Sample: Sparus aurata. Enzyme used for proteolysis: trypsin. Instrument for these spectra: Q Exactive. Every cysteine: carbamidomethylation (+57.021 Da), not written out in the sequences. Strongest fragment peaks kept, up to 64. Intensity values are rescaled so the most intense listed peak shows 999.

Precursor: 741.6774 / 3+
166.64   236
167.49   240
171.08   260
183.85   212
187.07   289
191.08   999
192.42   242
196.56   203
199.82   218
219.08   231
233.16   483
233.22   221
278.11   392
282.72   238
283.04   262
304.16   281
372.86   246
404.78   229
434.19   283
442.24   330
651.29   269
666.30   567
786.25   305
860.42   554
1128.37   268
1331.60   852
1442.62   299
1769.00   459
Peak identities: 860.42 -> y(7)+, 1331.60 -> y(11)+, 666.30 -> y(11)++, 219.08 -> b(2)+, 651.29 -> b(6)+, 1442.62 -> b(13)-H2O+, 191.08 -> a(2)+, 304.16 -> int. GVF
Putative peptide: SMEGVFIQPNMEPLHHDEL
Estimated probability: 60%